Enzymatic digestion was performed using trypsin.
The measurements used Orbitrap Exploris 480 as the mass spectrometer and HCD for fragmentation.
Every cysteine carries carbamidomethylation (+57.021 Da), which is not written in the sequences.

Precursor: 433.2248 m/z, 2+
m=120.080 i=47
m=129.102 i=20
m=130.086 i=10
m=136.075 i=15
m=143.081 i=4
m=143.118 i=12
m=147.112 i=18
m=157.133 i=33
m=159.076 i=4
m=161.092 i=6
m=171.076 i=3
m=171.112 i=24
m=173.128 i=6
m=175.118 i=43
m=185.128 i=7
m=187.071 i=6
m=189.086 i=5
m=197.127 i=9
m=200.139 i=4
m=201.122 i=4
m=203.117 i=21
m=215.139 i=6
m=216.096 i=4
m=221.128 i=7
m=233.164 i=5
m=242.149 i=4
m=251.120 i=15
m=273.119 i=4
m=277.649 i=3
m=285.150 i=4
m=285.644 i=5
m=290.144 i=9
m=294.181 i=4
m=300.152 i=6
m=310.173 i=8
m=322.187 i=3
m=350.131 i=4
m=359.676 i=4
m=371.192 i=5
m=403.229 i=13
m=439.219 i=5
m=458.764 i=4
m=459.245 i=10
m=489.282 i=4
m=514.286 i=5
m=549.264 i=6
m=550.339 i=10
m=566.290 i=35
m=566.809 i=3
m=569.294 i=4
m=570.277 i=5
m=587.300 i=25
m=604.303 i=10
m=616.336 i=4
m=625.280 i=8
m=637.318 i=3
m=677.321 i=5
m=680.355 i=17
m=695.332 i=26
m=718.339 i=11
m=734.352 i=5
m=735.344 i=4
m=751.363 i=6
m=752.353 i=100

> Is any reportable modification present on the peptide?
No modifications to list.

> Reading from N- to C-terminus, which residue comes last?
Arginine (R)

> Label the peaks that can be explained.
y1 (175.118), y2 (290.144), y3 (403.229), y4 (566.290), y5 (695.332), y6 (752.353), b2 (171.112), b3 (300.152), y2-NH3 (273.119), y4-NH3 (549.264), y5-H2O (677.321), a2 (143.118), int GE-CO (159.076), int GE (187.071), int GEY (350.131), imm(Y) (136.075)

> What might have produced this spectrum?
LGEYLDR
Match confidence: almost certain